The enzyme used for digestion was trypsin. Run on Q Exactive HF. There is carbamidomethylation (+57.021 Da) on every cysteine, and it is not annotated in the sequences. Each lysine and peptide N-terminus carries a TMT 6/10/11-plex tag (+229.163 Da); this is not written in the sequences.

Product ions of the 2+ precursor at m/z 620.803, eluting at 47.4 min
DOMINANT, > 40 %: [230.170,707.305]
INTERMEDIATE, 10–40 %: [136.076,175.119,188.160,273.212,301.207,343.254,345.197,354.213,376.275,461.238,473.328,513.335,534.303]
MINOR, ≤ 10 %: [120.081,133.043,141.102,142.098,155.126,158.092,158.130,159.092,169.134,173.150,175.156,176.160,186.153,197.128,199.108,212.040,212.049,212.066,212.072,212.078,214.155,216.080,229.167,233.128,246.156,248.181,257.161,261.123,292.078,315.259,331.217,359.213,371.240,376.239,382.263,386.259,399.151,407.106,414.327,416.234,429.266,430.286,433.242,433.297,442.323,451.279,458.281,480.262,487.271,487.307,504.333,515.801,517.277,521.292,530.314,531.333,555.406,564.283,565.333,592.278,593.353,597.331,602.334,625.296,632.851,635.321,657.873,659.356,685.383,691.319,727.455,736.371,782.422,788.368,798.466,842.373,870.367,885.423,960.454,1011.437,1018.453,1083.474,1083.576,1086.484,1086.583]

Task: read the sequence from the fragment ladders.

From precursor m/z 620.803 and charge 2+, the neutral mass comes to 1239.591 Da.

y ladder from the C-terminus, baseline water + proton = 19.018:
y1 175.119: +156.101 = R
y3 371.240: +196.121 = possibly P + V
y4 534.303: +163.063 = Y
End of the y ladder to MH+: 706.30 = unidentified residues

b ladder (N-terminus first), start = proton (1.007):
b1 301.207: +300.200 = A with the terminal +229.16
b2 461.238: +160.031 = C(+57.02)
b3 592.278: +131.040 = M
b4 707.305: +115.027 = D
b5 870.367: +163.062 = Y
Last b ion to MH+ minus water: 352.22 = unidentified residues

So far the sequence reads ACMDY[gap 196.121]R, with masses in place of the unread parts.

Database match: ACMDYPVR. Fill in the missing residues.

PV accounts for the 196.121 gap (calc. 196.121).
Calculated mass 1239.594 Da; observed 1239.591 Da.

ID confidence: firm
Peak labels: 230.170 intact tag, 707.305 b4, 534.303 y4, 175.119 y1, 136.076 imm. Y, 354.213 y3-NH3, 301.207 b1, 461.238 b2, 273.212 a1, 158.092 y1-NH3, 870.367 b5, 517.277 y4-NH3, 371.240 y3, 407.106 int(CMD), 592.278 b3, 842.373 a5, 257.161 y2-NH3, 433.242 a2, 564.283 a3, 133.043 imm. C(cam)